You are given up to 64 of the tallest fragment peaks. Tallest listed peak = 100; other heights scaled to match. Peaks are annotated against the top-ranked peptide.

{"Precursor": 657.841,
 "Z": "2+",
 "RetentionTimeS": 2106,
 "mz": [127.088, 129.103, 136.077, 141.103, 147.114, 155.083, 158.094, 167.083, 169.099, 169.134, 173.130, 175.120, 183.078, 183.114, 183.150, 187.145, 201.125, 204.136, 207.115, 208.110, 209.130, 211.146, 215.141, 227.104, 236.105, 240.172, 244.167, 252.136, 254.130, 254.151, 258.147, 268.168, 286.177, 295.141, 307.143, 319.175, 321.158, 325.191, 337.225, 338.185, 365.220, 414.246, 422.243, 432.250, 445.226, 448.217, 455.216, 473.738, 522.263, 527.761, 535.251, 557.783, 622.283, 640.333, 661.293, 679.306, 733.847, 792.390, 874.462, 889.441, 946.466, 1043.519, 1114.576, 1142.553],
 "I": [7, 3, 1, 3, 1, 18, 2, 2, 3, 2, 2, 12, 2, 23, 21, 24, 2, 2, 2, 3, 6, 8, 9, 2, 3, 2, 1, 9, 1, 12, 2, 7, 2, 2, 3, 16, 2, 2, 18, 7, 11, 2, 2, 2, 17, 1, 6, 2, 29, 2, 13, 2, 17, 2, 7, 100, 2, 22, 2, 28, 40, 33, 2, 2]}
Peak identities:
175.120,y1 +R
319.175,y3 +GS
448.217,y4 +E
535.251,y5 +S
622.283,y6 +S
679.306,y7 +G
792.390,y8 +L
889.441,y9 +P
445.226,y9²⁺
946.466,y10 +G
473.738,y10²⁺
1043.519,y11 +P
522.263,y11²⁺
557.783,y12²⁺ +A
201.125,b2 +IS
158.094,y1-NH3
661.293,y7-H2O
183.114,b2-H2O
254.151,b3-H2O
173.130,a2
244.167,a3
127.088,int. PG-CO
141.103,int. AP-CO
155.083,int. PG
169.099,int. AP
183.150,int. PL-CO
211.146,int. PL
252.136,int. PGP
258.147,int. LGS
268.168,int. GPL
325.191,int. GPLG
365.220,int. PGPL
422.243,int. PGPLG
Top hit: ISAPGPLGSSEGSR (prob. 0.99)
PTMs: none
Elemental formula: C54H91N17O21
Calculated monoisotopic mass: 1313.6575 Da
Protein: Zinc finger protein 692 (ZNF692, Q9BU19)
Protein positions: 492-505
Residues whose order the peaks leave open: I1-S2, G12-S13

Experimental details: The sample derives from Homo sapiens. The fragmentation method was HCD.